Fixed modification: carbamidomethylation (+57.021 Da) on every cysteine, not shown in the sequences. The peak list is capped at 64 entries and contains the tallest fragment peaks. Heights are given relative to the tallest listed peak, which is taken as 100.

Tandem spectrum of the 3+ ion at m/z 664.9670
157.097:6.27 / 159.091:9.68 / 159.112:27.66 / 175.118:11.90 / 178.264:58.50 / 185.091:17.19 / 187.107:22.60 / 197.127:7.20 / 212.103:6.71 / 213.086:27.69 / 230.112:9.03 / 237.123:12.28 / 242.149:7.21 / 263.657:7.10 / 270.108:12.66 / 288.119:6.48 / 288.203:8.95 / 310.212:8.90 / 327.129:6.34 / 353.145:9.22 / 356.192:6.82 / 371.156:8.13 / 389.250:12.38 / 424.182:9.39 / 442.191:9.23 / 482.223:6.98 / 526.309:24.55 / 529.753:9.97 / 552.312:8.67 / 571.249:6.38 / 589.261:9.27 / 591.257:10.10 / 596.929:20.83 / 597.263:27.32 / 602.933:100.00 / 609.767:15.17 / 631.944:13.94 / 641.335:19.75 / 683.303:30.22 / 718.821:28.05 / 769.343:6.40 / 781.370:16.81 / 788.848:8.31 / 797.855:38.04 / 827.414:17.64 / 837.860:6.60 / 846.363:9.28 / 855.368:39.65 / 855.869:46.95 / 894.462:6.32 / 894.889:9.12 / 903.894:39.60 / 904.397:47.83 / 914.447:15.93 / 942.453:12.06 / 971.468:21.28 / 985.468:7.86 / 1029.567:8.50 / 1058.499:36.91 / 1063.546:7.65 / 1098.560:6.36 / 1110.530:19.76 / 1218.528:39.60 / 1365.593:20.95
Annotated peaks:
y1	175.118
y2	288.203
y3	389.250
y4	526.309
y4^2	263.657
y5	641.335
y6	827.414
y7	914.447
y8	971.468
y9	1058.499
y9^2	529.753
y10	1218.528
y10^2	609.767
y11	1365.593
y11^2	683.303
y12^2	718.821
y13^2	769.343
y14^2	797.855
y15^2	855.368
y16^2	903.894
y16^3	602.933
y17^3	631.944
b2	187.107
y14-H2O^2	788.848
y15-H2O^2	846.363
y16-H2O^2	894.889
a2	159.112
int(SP-CO)	157.097
int(SP)	185.091
int(GTA-H2O)	212.103
int(PD)	213.086
int(GTA)	230.112
int(PDG)	270.108
int(PDGT)	371.156
int(PDGTA)	442.191
int(PDGTAF)	589.261
imm. W	159.091
y15^2 iso1	855.869
y16^2 iso1	904.397
Leading candidate: VSPDGTAFCSGSWDHTLR - secure
Modifications: only the fixed ones
Chemical formula: C85H125N25O29S
Monoisotopic mass: 1991.8796 Da
Mass error: -0.2 ppm
Precursor neutral mass: 1991.879 Da

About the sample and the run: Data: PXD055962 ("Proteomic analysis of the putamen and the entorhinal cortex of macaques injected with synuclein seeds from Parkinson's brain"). Conditions of this sample: organism: Papio (baboon). Protease used: trypsin. Peptides were fragmented with HCD and the spectra were recorded on Orbitrap Fusion Lumos.